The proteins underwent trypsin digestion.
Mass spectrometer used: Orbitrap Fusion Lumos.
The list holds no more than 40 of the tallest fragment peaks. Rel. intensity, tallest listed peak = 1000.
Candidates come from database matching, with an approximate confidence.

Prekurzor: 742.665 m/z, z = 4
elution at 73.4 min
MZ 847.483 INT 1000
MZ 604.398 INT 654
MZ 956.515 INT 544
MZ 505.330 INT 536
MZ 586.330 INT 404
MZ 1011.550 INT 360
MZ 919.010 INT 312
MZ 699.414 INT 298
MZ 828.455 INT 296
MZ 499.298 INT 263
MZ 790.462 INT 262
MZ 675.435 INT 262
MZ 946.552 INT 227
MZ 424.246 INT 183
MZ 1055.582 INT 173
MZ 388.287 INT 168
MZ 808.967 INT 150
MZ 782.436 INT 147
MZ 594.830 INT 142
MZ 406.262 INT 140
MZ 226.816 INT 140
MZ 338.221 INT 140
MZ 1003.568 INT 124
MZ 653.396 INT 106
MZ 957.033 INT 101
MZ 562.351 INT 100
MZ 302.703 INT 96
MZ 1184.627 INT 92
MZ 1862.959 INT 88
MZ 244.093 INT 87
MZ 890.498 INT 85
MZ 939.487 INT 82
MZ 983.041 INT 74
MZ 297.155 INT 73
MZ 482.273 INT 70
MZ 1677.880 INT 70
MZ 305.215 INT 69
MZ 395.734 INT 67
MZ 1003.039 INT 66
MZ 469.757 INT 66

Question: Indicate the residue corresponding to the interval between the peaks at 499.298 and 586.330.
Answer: A difference of 87.032 is observed; it matches serine (S), residue mass 87.032.

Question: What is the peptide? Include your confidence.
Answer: (tmtpro)-TVVADGVGQGYK(tmtpro)EVQEISPNLR (prob. 99%)

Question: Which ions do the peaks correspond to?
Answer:
internal ADG	244.093
tag ion	305.215
b1	406.262
y8-H2O++	469.757
y4-NH3	482.273
y4	499.298
b2	505.330
internal K(tmtpro)E	562.351
y5	586.330
b3	604.398
internal GYK(tmtpro)	653.396
b4	675.435
y6	699.414
internal GYK(tmtpro)E	782.436
b5	790.462
y11++	808.967
y7	828.455
b6	847.483
y12++	890.498
y13++	919.010
y8-NH3	939.487
b7	946.552
y8	956.515
b13++	957.033
y14++	983.041
y15-NH3++	1003.039
b8	1003.568
y15++	1011.550
y9	1055.582
y10	1184.627

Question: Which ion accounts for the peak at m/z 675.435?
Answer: Ion b4 is the peak at m/z 675.435: the first 4 residues (TVVA), charge 1+.